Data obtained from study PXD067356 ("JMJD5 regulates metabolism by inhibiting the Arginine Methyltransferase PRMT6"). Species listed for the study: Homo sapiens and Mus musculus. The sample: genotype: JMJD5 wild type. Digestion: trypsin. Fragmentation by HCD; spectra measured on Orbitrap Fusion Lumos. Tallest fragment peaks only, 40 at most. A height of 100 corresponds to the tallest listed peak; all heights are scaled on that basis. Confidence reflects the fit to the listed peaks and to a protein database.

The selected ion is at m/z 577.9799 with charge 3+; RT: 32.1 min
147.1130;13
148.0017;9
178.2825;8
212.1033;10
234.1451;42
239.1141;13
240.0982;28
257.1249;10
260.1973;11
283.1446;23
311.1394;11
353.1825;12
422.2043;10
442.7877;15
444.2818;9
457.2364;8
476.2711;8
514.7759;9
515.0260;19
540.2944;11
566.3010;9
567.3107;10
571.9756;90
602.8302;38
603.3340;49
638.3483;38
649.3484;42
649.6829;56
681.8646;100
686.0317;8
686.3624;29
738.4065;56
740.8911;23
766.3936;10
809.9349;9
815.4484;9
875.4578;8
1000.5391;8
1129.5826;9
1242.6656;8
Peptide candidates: {"QQLSAATSRIAELESK": 0.99}
Modified residues: none; Error: +0.9 ppm; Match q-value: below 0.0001; Source protein: Centrosomal protein of 55 kDa (CEP55, Q53EZ4); Organism: Homo sapiens; Stretches of unproven order: T7-E12, L13-E14
Assigned peaks: y1 147.1130, y2 234.1451, b2-H2O 239.1141, b2-NH3 240.0982, b2 257.1249, b3-NH3 353.1825, b4 457.2364, y4 476.2711, y10²⁺ 567.3107, precursor-H2O³⁺ 571.9756, y11²⁺ 602.8302, y11²⁺+i 603.3340, y12²⁺ 638.3483, y13²⁺ 681.8646, y14²⁺ 738.4065, b14-H2O²⁺ 740.8911